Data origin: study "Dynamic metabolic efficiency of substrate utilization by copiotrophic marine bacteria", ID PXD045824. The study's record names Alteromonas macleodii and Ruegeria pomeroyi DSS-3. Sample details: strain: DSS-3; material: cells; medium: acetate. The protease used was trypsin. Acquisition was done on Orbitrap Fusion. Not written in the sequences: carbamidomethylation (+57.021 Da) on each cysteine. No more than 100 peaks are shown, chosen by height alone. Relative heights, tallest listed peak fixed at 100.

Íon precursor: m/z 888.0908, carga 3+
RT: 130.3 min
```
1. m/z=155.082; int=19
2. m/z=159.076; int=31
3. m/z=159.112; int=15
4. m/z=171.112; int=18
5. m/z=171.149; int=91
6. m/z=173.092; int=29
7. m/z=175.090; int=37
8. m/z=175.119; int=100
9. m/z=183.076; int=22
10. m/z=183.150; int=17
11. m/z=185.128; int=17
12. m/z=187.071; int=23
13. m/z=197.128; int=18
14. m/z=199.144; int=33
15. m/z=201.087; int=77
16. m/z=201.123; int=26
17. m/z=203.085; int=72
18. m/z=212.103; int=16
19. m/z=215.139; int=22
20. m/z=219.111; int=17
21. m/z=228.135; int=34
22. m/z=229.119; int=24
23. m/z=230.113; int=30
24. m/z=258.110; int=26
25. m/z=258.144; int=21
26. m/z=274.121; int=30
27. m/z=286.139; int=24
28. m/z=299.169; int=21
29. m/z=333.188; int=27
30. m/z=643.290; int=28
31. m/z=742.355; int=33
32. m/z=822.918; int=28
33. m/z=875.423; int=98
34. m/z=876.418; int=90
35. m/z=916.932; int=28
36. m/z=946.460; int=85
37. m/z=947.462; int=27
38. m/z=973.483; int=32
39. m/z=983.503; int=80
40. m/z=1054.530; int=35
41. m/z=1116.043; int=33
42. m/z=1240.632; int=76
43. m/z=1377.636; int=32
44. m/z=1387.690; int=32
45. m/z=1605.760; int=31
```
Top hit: MAASAADVIN[+0.9840]LDLEDSVAPSDKDSAR, probability 0.70
Observed mass: 2661.251 Da
Fragment ions: 175.090 [a2]; 175.119 [y1]; 203.085 [b2]; 212.103 [int(AAS-H2O)]; 230.113 [int(AAS)]; 258.110 [int(AAD)]; 258.144 [int(SVA)]; 274.121 [b3]; 286.139 [int(ADV)]; 333.188 [y3]; 875.423 [y8]; 916.932 [y17^2+]; 946.460 [y9]; 947.462 [y9 isotope]; 973.483 [y18^2+]; 1116.043 [y21^2+]